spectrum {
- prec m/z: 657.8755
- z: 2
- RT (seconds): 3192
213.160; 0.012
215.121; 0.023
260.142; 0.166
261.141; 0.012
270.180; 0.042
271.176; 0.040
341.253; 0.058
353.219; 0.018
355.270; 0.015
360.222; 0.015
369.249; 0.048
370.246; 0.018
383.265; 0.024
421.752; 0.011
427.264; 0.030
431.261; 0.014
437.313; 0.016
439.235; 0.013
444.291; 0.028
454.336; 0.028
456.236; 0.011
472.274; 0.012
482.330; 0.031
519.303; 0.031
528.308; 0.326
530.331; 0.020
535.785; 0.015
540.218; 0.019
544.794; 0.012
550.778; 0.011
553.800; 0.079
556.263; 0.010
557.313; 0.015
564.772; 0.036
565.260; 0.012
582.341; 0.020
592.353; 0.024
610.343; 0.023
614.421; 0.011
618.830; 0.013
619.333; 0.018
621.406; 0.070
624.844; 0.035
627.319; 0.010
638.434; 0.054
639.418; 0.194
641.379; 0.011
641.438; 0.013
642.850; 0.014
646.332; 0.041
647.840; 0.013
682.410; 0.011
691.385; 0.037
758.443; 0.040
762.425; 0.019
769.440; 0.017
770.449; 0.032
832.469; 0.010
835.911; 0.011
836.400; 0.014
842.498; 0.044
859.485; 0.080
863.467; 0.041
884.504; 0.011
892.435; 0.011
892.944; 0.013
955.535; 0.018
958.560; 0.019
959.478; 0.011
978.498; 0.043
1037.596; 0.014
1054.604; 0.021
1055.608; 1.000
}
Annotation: 360.222: y4; 431.261: y5; 530.331: y6; 758.443: y8; 859.485: y9; 958.560: y10; 1055.608: y11; 528.308: y11++; 592.353: y12++; 260.142: b2; 557.313: b5; 884.504: b8; 955.535: b9; 1054.604: b10; 1037.596: y11-H2O; 519.303: y11-H2O++; 439.235: b4-NH3; 270.180: internal-VAV
Interpretation: MKPVTVEVAVGGK
Assignment confidence: 0.99
Mods: none; Formula: C58H103N15O17S; Precursor error: -1.0 ppm; Cleavages seen: 9 of 12; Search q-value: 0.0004

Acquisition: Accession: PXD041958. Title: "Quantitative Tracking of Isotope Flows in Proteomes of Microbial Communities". Experimental condition: organism: acid mine drainage microbial community; material: biofilm; time: time point 0; setting: laboratory bioreactor, 40 °C, aerobic. Digestion protease: trypsin. MS2 spectra: CID, acquired on LTQ Orbitrap Velos.